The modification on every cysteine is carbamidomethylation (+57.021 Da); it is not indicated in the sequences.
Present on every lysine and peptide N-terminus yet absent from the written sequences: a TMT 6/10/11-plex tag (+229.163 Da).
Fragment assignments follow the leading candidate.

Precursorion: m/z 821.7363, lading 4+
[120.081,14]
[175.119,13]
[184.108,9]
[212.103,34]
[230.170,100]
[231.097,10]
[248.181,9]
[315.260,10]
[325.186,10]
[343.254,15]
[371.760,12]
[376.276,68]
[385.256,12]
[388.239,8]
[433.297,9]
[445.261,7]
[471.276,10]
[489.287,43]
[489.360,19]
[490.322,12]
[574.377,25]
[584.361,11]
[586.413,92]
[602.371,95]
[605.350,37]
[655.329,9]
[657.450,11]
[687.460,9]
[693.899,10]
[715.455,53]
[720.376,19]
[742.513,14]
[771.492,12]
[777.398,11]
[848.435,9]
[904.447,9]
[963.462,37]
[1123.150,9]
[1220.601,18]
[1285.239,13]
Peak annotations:
175.119 y1+
385.256 y3+
742.513 y4+
371.760 y4++
693.899 y9++
1123.150 y15++
1285.239 y18++
388.239 b2+
489.287 b3+
602.371 b4+
715.455 b5+
471.276 b3-H2O+
584.361 b4-H2O+
574.377 a4+
687.460 a5+
325.186 internal-IPN
657.450 internal-SVLK
230.170 tag ion
Peptide call: GTTLIPNLSSVLKDETVWEKPLR
ID confidence: probable, 90%
Not ruled out: -
Monoisotopic mass: 3282.9160 Da
Backbone bonds with an ion: 9 of 22
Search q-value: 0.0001
Source protein: Cytochrome P450 2D26 (Cyp2d26, Q8CIM7)
Taxon: Mus musculus
Neutral mass: 3282.916 Da
Stretches of unproven order: G1-T2, P6-L8, S9-D14, E15-E19, P21-L22

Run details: The sample comes from Mus musculus. Sample conditions: material: liver. Proteins were subjected to digestion with trypsin. Analysis was carried out on Q Exactive HF.